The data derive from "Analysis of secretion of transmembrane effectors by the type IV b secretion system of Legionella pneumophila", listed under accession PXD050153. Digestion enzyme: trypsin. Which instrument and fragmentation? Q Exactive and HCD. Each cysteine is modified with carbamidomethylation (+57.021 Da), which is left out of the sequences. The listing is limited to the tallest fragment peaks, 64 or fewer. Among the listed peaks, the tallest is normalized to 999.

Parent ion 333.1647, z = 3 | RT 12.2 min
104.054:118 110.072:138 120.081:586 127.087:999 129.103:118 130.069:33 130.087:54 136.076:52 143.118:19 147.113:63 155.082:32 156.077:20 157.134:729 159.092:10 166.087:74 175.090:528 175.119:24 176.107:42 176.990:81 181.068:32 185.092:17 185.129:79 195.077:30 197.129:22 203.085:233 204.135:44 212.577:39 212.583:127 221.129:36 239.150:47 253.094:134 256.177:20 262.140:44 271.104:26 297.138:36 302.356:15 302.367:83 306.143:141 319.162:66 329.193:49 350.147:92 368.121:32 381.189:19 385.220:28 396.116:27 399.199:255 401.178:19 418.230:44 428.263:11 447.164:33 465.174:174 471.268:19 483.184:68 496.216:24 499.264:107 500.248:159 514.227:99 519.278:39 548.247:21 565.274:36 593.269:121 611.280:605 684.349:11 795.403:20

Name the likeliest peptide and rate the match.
{"AMAIPDHDK": "confident"}

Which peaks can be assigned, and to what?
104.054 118 M immonium
110.072 138 H immonium
120.081 586 ?
127.087 999 ?
129.103 118 y1-H2O
130.069 33 ?
130.087 54 y1-NH3
136.076 52 ?
143.118 19 ?
147.113 63 y1
155.082 32 ?
156.077 20 ?
157.134 729 ?
159.092 10 ?
166.087 74 ?
175.090 528 a2
175.119 24 ?
176.107 42 ?
176.990 81 ?
181.068 32 ?
185.092 17 ?
185.129 79 ?
195.077 30 ?
197.129 22 ?
203.085 233 b2
204.135 44 ?
212.577 39 ?
212.583 127 ?
221.129 36 ?
239.150 47 ?
253.094 134 ?
256.177 20 ?
262.140 44 y2
271.104 26 ?
297.138 36 y5-H2O^2+
302.356 15 ?
302.367 83 ?
306.143 141 y5^2+
319.162 66 ?
329.193 49 ?
350.147 92 int(PDH)
368.121 32 int(DHD)
381.189 19 y3-H2O
385.220 28 ?
396.116 27 ?
399.199 255 y3
401.178 19 ?
418.230 44 ?
428.263 11 ?
447.164 33 ?
465.174 174 int(PDHD)
471.268 19 ?
483.184 68 ?
496.216 24 y4-H2O
499.264 107 ?
500.248 159 ?
514.227 99 y4
519.278 39 ?
548.247 21 ?
565.274 36 ?
593.269 121 y5-H2O
611.280 605 y5
684.349 11 ?
795.403 20 y7

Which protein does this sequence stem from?
Type IV pilus biogenesis/stability protein PilW (C3928_07790, A0A2S6EZP3), residues 155 to 163 (shared; other genes: 1).

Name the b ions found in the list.
b2.

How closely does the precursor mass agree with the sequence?
Using the theoretical m/z of 333.1639, one obtains an error of +2.4 ppm.